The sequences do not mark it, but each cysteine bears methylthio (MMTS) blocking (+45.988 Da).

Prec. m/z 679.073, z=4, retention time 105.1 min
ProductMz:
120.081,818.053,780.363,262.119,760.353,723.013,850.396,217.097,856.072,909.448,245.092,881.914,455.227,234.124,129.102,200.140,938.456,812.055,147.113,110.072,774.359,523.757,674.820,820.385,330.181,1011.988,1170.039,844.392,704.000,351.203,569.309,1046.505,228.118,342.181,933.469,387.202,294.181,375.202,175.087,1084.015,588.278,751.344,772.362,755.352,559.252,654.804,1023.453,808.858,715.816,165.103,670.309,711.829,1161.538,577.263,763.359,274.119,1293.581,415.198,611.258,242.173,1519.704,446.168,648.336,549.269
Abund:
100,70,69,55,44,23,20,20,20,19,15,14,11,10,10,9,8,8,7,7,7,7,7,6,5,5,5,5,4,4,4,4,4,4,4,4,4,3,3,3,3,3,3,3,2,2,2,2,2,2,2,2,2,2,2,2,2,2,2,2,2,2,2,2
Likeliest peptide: FNLGDGSFLKDPNFDHPQDAFGFK (confidence 99%)
Molecular formula: C126H173N31O37
Intensity explained: 81%
Neutral mass: 2712.263 Da
Stretches of unproven order: G4-D5, K10-D11, P17-D19, A20-F21
Fragment ions:
| m/z | ion |
|---|---|
| 110.072 | Imm-H |
| 120.081 | Imm-F |
| 129.102 | y1-H2O |
| 147.113 | y1 |
| 234.124 | a2 |
| 245.092 | b2-NH3 |
| 262.119 | b2 |
| 294.181 | y2 |
| 351.203 | y3 |
| 375.202 | b3 |
| 415.198 | b4-NH3 |
| 455.227 | y8++ |
| 523.757 | y9++ |
| 559.252 | internal PQDAF |
| 569.309 | y5 |
| 588.278 | y15+++ |
| 611.258 | internal PNFDH |
| 654.804 | y11++ |
| 674.820 | parent-NH3++++ |
| 704.000 | y18+++ |
| 711.829 | y12++ |
| 723.013 | y19+++ |
| 751.344 | y13-H2O++ |
| 760.353 | y13++ |
| 780.363 | y21+++ |
| 808.858 | y14-H2O++ |
| 818.053 | y22+++ |
| 856.072 | y23+++ |
| 881.914 | y15++ |
| 909.448 | y8 |
| 938.456 | y16++ |
| 1011.988 | y17++ |
| 1046.505 | y9 |
| 1084.015 | y19++ |
| 1161.538 | y10 |
| 1170.039 | y21++ |
| 1519.704 | y13 |

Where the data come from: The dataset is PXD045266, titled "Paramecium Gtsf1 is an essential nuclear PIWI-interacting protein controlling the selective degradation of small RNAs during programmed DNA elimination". The sample under study is from Paramecium triaurelia. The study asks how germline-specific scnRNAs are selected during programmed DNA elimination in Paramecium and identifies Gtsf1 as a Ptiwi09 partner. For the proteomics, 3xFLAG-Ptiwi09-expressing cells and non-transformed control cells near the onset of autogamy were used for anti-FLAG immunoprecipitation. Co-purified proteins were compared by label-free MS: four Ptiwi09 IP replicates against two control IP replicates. Digestion protease: trypsin. Analysis was carried out on LTQ Orbitrap Elite.